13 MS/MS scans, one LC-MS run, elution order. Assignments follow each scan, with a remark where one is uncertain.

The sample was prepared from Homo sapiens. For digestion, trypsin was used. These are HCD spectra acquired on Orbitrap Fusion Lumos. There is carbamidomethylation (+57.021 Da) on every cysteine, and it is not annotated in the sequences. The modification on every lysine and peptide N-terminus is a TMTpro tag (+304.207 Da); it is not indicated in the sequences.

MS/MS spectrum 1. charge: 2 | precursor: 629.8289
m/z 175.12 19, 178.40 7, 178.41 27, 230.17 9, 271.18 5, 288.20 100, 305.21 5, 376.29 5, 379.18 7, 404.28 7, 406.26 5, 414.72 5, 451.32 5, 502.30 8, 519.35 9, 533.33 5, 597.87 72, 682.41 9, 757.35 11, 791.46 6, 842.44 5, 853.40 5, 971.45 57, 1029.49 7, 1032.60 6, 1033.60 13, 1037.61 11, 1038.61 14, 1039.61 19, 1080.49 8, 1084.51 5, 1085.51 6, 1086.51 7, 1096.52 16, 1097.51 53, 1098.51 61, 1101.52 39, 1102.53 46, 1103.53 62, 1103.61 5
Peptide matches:
- TIYCQNR: 0.80
- anything else: 0.20
Neutral mass: 1257.643 Da
Fragment ions: [(175.12, "y1"), (305.21, "whole tag"), (406.26, "b1"), (519.35, "b2"), (682.41, "b3"), (842.44, "b4"), (853.40, "y6")]

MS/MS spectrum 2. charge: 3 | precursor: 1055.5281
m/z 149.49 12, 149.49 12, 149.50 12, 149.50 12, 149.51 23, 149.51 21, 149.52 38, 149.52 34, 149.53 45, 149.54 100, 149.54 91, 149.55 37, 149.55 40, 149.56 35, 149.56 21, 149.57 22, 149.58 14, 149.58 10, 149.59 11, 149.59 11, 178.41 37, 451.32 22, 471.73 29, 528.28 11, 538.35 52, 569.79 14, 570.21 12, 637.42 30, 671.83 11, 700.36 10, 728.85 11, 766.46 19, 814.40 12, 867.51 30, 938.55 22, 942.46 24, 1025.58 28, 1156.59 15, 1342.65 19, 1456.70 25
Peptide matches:
- HEENQLTADNPEGNGDLSATEVSK selected as M+1: 0.98
Neutral mass: 3163.562 Da (M+1 peak)
Residues whose order the peaks leave open: H1-E3, A8-D9, P11-L17
Fragment ions: [(451.32, "y1"), (471.73, "b5^2+"), (528.28, "b6^2+"), (538.35, "y2"), (569.79, "b7-18^2+"), (570.21, "int PEGNGD"), (637.42, "y3"), (671.83, "b9^2+"), (700.36, "b3"), (728.85, "b10^2+"), (766.46, "y4"), (814.40, "b4"), (867.51, "y5"), (938.55, "y6"), (942.46, "b5"), (1025.58, "y7"), (1156.59, "b7"), (1342.65, "b9"), (1456.70, "b10")]

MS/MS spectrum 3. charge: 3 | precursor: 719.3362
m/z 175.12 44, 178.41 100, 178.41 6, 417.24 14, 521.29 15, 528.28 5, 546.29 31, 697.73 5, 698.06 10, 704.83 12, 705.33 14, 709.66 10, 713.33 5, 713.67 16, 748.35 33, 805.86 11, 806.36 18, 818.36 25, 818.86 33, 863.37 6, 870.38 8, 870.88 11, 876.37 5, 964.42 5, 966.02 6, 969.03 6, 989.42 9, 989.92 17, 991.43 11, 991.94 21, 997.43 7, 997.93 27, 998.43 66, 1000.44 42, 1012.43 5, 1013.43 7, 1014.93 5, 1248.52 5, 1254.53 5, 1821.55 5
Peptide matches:
- TDASSASSFLDSDELER with a sodium ion in place of a proton (+21.982 Da); the site is not settled: 0.40
- anything else: 0.60
Neutral mass: 2154.987 Da
Fragment ions: [(175.12, "y1"), (417.24, "y3"), (521.29, "b2"), (528.28, "y4-18"), (546.29, "y4"), (713.33, "precursor-18^3+"), (713.67, "precursor-17^3+"), (748.35, "y6"), (818.36, "y15^2+"), (818.86, "y15^2+ isotope"), (998.43, "y8")]

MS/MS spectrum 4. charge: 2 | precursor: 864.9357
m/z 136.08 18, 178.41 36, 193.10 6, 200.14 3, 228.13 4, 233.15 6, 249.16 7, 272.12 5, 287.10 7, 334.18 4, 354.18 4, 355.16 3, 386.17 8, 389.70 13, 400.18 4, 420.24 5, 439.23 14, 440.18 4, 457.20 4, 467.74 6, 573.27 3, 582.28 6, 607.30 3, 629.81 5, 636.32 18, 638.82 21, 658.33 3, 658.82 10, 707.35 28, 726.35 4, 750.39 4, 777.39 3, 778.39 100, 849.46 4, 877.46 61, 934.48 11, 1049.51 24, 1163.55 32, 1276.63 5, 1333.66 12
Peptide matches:
- DTDAAVGDNIGYIT: 0.99
Error: +1.7 ppm
Neutral mass: 1727.857 Da
Cleavage: one end was not made by the enzyme
Residues whose order the peaks leave open: T2-D3, I13-T14
Fragment ions: [(136.08, "immonium Y"), (200.14, "int NI-28"), (228.13, "int NI"), (233.15, "y2"), (272.12, "int VGD"), (287.10, "int GDN"), (334.18, "int IGY"), (386.17, "int VGDN"), (400.18, "int GDNI"), (420.24, "b1"), (636.32, "b3"), (707.35, "b4"), (750.39, "a5"), (778.39, "b5"), (849.46, "a6"), (877.46, "b6"), (934.48, "b7"), (1049.51, "b8"), (1163.55, "b9"), (1276.63, "b10"), (1333.66, "b11")]

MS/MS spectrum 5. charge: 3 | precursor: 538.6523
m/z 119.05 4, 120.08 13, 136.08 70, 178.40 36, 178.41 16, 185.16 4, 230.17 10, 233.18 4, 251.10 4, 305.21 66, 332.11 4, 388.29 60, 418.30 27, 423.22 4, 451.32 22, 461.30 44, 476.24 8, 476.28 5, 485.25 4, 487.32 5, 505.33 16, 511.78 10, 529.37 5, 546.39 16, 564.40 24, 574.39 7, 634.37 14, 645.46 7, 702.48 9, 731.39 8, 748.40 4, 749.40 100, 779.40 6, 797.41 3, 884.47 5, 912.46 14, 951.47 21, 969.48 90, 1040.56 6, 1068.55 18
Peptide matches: unknown
Neutral mass: 1612.935 Da

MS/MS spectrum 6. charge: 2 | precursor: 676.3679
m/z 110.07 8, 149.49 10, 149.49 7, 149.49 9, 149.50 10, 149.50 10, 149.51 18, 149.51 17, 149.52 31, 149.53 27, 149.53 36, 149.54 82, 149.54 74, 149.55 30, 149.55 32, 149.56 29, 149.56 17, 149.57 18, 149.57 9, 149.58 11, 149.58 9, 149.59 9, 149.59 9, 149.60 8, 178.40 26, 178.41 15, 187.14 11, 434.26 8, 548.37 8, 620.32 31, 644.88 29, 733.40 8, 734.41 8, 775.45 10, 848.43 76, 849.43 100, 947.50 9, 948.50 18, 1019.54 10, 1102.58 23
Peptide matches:
- EADLDVATIT: 0.65
- anything else: 0.35
Neutral mass: 1350.721 Da
Fragment ions: [(434.26, "b1"), (620.32, "b3"), (733.40, "b4"), (848.43, "b5"), (947.50, "b6")]

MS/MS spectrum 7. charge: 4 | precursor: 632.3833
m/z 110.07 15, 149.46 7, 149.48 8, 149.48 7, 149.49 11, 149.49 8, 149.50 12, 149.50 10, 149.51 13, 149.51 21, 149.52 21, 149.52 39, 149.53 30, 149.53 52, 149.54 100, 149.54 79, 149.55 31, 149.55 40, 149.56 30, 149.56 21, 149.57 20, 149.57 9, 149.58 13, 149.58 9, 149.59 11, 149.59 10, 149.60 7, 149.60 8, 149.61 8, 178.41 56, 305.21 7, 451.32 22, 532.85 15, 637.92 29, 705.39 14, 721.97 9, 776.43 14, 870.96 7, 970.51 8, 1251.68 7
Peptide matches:
- VKVEPIPAIGHATLGTASR selected as M+1: 0.90
Neutral mass: 2525.504 Da (M+1 peak)
Residues whose order the peaks leave open: V1-E4, P5-I6, P7-A8, G10-H11, T13-R19
Fragment ions: [(110.07, "immonium H"), (305.21, "whole tag"), (532.85, "b4^2+"), (637.92, "b6^2+"), (705.39, "y7"), (721.97, "b8^2+"), (776.43, "y8"), (970.51, "y10"), (1251.68, "y13")]

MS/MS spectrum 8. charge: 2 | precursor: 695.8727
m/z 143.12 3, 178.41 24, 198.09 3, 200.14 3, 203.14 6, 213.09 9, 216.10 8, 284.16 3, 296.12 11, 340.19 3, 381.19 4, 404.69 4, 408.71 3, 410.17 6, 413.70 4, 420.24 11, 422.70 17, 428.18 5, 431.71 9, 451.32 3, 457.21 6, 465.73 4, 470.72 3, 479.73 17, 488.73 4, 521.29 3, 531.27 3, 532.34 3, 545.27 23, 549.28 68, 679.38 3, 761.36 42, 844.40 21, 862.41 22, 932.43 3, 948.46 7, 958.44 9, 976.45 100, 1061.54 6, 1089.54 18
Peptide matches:
- DEPDTNLVAL: 0.99
Error: -0.3 ppm
Neutral mass: 1389.731 Da
Cleavage: one end was not made by the enzyme
Residues whose order the peaks leave open: P3-D4, A9-L10
Fragment ions: [(198.09, "int TN-18"), (203.14, "y2"), (213.09, "int PD"), (216.10, "int TN"), (420.24, "b1"), (428.18, "int PDTN"), (521.29, "a2"), (531.27, "b2-18"), (549.28, "b2"), (761.36, "b4"), (844.40, "b5-18"), (862.41, "b5"), (948.46, "a6"), (958.44, "b6-18"), (976.45, "b6"), (1061.54, "a7"), (1089.54, "b7")]

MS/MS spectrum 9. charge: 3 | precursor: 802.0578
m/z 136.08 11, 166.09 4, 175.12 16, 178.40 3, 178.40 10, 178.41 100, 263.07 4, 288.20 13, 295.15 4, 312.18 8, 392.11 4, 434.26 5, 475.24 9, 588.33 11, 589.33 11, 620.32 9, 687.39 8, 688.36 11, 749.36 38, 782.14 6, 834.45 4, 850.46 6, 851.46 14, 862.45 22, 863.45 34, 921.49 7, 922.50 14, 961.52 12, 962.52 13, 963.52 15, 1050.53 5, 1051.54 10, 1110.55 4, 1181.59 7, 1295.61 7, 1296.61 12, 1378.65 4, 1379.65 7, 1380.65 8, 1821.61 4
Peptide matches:
- EGEELVM[Oxidation]DEEAYVLYHR selected as M+2: 0.99
Neutral mass: 2403.152 Da (M+2 peak)
Residues whose order the peaks leave open: G2-E3, M7-E9
Fragment ions: [(136.08, "immonium Y"), (175.12, "y1"), (295.15, "y2-17"), (312.18, "y2"), (392.11, "int M[Oxidation]DE"), (434.26, "b1"), (475.24, "y3"), (588.33, "y4"), (589.33, "y4 isotope"), (620.32, "b3"), (687.39, "y5"), (749.36, "b4"), (834.45, "a5"), (850.46, "y6"), (851.46, "y6 isotope"), (862.45, "b5"), (863.45, "b5 isotope"), (921.49, "y7"), (922.50, "y7 isotope"), (961.52, "b6"), (962.52, "b6 isotope"), (963.52, "b6 2nd isotope"), (1050.53, "y8"), (1051.54, "y8 isotope")]

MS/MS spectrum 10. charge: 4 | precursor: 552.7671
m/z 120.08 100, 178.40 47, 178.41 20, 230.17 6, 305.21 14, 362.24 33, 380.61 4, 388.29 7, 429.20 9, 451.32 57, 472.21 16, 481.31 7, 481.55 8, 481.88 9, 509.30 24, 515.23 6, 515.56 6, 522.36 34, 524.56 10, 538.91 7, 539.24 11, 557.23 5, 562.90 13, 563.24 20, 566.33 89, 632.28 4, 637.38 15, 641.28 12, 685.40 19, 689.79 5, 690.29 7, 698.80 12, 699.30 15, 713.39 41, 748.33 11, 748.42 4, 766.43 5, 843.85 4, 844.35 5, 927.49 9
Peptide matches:
- GFGFVDFNSEEDAK with a calcium ion in place of two protons (+37.947 Da) (unlocalised): 0.90
Neutral mass: 2207.039 Da
Fragment ions: [(120.08, "immonium F"), (305.21, "whole tag"), (362.24, "b1"), (451.32, "y1"), (481.31, "a2"), (509.30, "b2"), (522.36, "y2"), (566.33, "b3"), (632.28, "y8-18^2+"), (637.38, "y3"), (641.28, "y8^2+"), (685.40, "a4"), (689.79, "y9-18^2+"), (690.29, "y9-17^2+"), (698.80, "y9^2+"), (699.30, "y9^2+ isotope"), (713.39, "b4"), (748.33, "y10^2+"), (748.42, "y4-18"), (766.43, "y4"), (927.49, "b6")]

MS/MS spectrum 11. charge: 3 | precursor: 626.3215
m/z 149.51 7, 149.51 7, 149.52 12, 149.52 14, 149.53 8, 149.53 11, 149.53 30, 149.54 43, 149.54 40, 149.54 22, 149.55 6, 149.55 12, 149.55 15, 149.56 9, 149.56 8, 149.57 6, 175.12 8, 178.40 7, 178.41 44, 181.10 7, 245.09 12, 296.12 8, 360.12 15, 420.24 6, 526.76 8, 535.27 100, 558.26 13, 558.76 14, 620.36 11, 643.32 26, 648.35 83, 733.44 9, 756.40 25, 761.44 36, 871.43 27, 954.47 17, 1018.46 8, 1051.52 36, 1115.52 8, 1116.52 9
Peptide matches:
- DDILPM[Oxidation]DLGTFYR selected as M+1: 0.99
Neutral mass: 1875.943 Da (M+1 peak)
Residues whose order the peaks leave open: G9-Y12
Fragment ions: [(175.12, "y1"), (245.09, "int PM[Oxidation]"), (360.12, "int PM[Oxidation]D"), (420.24, "b1"), (535.27, "b2"), (558.26, "y9^2+"), (558.76, "y9^2+ isotope"), (620.36, "a3"), (643.32, "y5"), (648.35, "b3"), (733.44, "a4"), (756.40, "y6"), (761.44, "b4"), (871.43, "y7"), (954.47, "y8-64"), (1018.46, "y8"), (1051.52, "y9-64"), (1115.52, "y9"), (1116.52, "y9 isotope")]

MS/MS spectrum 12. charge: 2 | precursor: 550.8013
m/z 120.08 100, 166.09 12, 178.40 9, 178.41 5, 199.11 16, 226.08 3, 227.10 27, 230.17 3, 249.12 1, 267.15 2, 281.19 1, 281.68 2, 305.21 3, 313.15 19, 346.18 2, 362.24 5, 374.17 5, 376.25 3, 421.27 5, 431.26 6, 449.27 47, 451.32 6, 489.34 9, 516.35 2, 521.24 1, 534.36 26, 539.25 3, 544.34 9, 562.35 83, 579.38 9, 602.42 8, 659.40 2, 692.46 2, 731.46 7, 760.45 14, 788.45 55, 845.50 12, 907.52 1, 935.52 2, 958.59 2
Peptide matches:
- GSIPEFF: 0.99
Error: +0.5 ppm
Neutral mass: 1099.588 Da
Cleavage: one end was not made by the enzyme
Residues whose order the peaks leave open: none
Fragment ions: [(120.08, "immonium F"), (166.09, "y1"), (199.11, "int PE-28"), (227.10, "int PE"), (305.21, "whole tag"), (313.15, "y2"), (362.24, "b1"), (374.17, "int PEF"), (421.27, "a2"), (431.26, "b2-18"), (449.27, "b2"), (521.24, "y4-18"), (534.36, "a3"), (539.25, "y4"), (544.34, "b3-18"), (562.35, "b3"), (659.40, "b4"), (760.45, "a5"), (788.45, "b5"), (907.52, "a6"), (935.52, "b6")]

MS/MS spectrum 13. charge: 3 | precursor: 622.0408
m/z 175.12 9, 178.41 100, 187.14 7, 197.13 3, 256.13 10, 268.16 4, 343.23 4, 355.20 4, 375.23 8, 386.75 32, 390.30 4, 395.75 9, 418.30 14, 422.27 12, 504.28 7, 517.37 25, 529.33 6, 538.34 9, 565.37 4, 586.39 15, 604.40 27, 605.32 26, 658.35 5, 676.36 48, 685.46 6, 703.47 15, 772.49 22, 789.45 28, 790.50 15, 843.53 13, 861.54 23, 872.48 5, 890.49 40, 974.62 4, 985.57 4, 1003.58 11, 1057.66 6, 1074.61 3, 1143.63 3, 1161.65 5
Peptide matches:
- LVSVSALTLATETVR: 0.99
Error: +0.2 ppm
Neutral mass: 1863.101 Da
Cleavage: one end was not made by the enzyme
Residues whose order the peaks leave open: T13-V14
Fragment ions: [(175.12, "y1"), (375.23, "y3"), (390.30, "a1"), (418.30, "b1"), (504.28, "y4"), (517.37, "b2"), (586.39, "b3-18"), (604.40, "b3"), (605.32, "y5"), (658.35, "y6-18"), (676.36, "y6"), (685.46, "b4-18"), (703.47, "b4"), (772.49, "b5-18"), (789.45, "y7"), (790.50, "b5"), (843.53, "b6-18"), (861.54, "b6"), (872.48, "y8-18"), (890.49, "y8"), (974.62, "b7"), (985.57, "y9-18"), (1003.58, "y9"), (1057.66, "b8-18"), (1074.61, "y10"), (1143.63, "y11-18"), (1161.65, "y11")]